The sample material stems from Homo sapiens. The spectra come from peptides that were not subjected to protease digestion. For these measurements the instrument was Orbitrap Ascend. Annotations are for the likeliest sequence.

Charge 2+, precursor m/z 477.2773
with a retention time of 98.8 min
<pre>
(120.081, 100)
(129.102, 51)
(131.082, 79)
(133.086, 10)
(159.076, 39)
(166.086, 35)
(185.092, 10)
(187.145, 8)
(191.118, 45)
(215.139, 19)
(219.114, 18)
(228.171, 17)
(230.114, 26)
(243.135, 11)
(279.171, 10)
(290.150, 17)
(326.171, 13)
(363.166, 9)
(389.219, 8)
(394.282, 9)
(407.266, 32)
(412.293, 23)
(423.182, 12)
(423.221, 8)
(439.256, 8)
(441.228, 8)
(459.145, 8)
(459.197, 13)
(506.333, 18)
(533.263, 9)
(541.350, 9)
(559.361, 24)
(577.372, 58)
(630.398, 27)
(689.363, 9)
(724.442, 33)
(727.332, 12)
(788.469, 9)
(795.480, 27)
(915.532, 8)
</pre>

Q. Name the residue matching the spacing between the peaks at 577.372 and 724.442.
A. Here the gap is 147.070, a match for phenylalanine (F) with its residue mass of 147.068.

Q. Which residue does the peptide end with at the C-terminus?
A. Phenylalanine, symbol F.

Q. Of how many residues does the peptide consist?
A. 9 residues.

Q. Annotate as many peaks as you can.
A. y1 at 166.09; y2 at 279.17; y3 at 407.27; y4 at 506.33; y5 at 577.37; y6 at 724.44; y7 at 795.48; b2 at 159.08; b3 at 230.11; b8 at 788.47; a2 at 131.08; internal AF-CO at 191.12; internal AF at 219.11; internal VK at 228.17; internal AAF at 290.15; internal AFAV at 389.22; internal AVKL at 412.29; Imm-F at 120.08

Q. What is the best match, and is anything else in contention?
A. {"SAAFAVKLF": "very strong"}

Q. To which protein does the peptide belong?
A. eIF5-mimic protein 2 (BZW1, Q7L1Q6), residues 182 to 190.

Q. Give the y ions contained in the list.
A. y1, y2, y3, y4, y5, y6 and y7.

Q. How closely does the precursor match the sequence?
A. Theoretical m/z = 477.2764, thus error = +1.9 ppm.